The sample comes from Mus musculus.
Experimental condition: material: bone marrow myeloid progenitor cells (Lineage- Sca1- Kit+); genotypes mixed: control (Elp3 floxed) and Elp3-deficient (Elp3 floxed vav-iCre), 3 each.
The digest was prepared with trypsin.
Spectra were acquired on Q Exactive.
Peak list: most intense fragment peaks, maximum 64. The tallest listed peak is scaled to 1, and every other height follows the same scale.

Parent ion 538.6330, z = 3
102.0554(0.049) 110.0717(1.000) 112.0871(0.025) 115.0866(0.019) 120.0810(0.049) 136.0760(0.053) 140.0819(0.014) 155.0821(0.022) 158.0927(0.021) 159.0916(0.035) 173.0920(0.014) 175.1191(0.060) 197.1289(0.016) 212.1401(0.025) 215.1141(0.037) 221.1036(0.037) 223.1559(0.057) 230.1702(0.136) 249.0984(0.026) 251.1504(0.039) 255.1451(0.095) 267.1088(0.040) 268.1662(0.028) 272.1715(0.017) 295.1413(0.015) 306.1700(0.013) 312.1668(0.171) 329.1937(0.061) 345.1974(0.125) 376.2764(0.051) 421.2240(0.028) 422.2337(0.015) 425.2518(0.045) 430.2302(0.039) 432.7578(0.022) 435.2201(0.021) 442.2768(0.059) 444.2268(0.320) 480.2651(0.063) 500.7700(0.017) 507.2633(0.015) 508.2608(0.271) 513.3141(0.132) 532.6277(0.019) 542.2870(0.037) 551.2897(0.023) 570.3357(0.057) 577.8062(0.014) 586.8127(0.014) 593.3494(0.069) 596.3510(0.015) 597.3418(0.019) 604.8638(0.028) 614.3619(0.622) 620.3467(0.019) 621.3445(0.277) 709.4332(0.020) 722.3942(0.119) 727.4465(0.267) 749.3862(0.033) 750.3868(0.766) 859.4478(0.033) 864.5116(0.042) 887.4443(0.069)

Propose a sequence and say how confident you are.
[TMT6plex]-DYLEHITAIGPR
Assignment confidence: 99%

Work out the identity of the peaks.
102.0554 (imm E) | 110.0717 (imm H) | 112.0871 (imm R-NH3) | 136.0760 (imm Y) | 155.0821 (int. GP) | 158.0927 (y1-NH3) | 173.0920 (int. TA) | 175.1191 (y1) | 223.1559 (int. HI-CO) | 230.1702 (tag ion) | 249.0984 (int. EH-H2O) | 251.1504 (int. HI) | 255.1451 (y2-NH3) | 267.1088 (int. EH) | 268.1662 (int. IGP) | 272.1715 (y2) | 312.1668 (y3-NH3) | 329.1937 (y3) | 345.1974 (b1) | 425.2518 (y4-NH3) | 432.7578 (y8 2+) | 435.2201 (b5-H2O 2+) | 442.2768 (y4) | 444.2268 (b5 2+) | 480.2651 (a2) | 500.7700 (b6 2+) | 508.2608 (b2) | 513.3141 (y5) | 532.6277 (p-H2O 3+) | 542.2870 (b7-H2O 2+) | 551.2897 (b7 2+) | 577.8062 (b8-H2O 2+) | 586.8127 (b8 2+) | 593.3494 (a3) | 596.3510 (y6-H2O) | 597.3418 (y6-NH3) | 614.3619 (y6) | 621.3445 (b3) | 709.4332 (y7-H2O) | 722.3942 (a4) | 727.4465 (y7) | 750.3868 (b4) | 859.4478 (a5) | 864.5116 (y8) | 887.4443 (b5)

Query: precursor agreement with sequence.
m/z calculated: 538.6331. Resulting error: -0.3 ppm.